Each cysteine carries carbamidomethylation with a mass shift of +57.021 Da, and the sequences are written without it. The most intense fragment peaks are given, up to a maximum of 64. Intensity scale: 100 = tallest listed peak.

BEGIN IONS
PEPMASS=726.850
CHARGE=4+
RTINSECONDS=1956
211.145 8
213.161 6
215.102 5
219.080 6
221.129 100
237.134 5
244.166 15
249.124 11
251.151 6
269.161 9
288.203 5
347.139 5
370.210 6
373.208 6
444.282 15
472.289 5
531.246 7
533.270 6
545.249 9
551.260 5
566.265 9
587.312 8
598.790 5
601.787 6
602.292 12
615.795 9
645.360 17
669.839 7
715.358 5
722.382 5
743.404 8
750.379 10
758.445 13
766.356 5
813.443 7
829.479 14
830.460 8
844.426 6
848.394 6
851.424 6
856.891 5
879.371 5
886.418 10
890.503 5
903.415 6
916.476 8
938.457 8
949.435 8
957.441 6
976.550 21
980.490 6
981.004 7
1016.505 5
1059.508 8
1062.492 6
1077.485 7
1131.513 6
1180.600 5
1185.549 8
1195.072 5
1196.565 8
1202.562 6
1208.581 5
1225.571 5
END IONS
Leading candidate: TFGDGALHQSHIDVMVHDNSPLYTIH
Match probability: 0.90
Mods: none; Formula: C128H190N36O40S; Calculated mass: 2903.3661 Da; Intensity explained: 30%; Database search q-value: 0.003; Source protein: Uncharacterized protein (M513_01126, A0A085MKZ7); Residues: 193-218; Taxon: Trichuris suis; Neutral mass: 2903.371 Da; Termini: one end was not made by the enzyme
Ions assigned: a2 221.129; b2 249.124; y2 269.161; y10 1196.565; y6 743.404; y9 1059.508; y2-H2O 251.151; y17-H2O++ 980.490; y3 370.210; y4 533.270; y10++ 598.790

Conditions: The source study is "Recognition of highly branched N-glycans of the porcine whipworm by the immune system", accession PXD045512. The material is from Trichuris suis. Proteolytic enzyme: trypsin. Data were collected on Q Exactive.